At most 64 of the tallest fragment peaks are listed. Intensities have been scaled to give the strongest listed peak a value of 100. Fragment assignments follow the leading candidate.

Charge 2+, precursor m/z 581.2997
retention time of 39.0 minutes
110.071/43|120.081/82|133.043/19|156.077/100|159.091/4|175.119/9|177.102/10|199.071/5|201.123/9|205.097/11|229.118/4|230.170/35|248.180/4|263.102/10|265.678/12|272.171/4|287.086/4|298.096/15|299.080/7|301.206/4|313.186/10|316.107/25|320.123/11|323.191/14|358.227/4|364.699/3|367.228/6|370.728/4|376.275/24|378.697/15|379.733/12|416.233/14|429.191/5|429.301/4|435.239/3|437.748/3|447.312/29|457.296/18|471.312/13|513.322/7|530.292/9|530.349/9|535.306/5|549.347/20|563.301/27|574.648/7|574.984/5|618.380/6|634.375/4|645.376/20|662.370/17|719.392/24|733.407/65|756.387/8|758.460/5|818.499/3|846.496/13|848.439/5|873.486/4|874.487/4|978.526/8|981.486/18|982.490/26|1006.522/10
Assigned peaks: 156.077 is y1 +H, 316.107 is y2 +C[Carbamidomethyl], 429.191 is y3 +I, 301.206 is b1 +[TMT6plex]-A, 358.227 is b2 +G, 471.312 is b3 +L, 618.380 is b4 +F, 733.407 is b5 +D, 846.496 is b6 +I, 1006.522 is b7 +C[Carbamidomethyl], 298.096 is y2-H2O, 818.499 is a6, 978.526 is a7, 110.071 is imm. H, 120.081 is imm. F, 133.043 is imm. C(cam), 230.170 is intact tag
Putative peptide: [TMT6plex]-AGLFDIC[Carbamidomethyl]H
Est. probability: 0.99
Modifications: a TMT 6/10/11-plex tag on the N-terminus and carbamidomethylation on C7
Elemental formula: C49[13C]4H81N12[15N]O14S
Calculated mass: 1160.5851 Da
Precursor mass error: -0.2 ppm
From protein: aminomethyltransferase (gcvT, A0A6P1ZJM9)
Location: 46-53
Protein's organism: Oceanidesulfovibrio marinus
Precursor neutral mass: 1160.585 Da
Specificity: one end was not made by the enzyme

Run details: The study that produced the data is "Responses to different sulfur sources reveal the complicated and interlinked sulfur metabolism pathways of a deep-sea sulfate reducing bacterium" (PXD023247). Origin (species): Oceanidesulfovibrio marinus. Sample conditions: run type: fraction series; strain: CS1; material: cells. Digestion: trypsin. Instrument: Q Exactive Plus; fragmentation: HCD.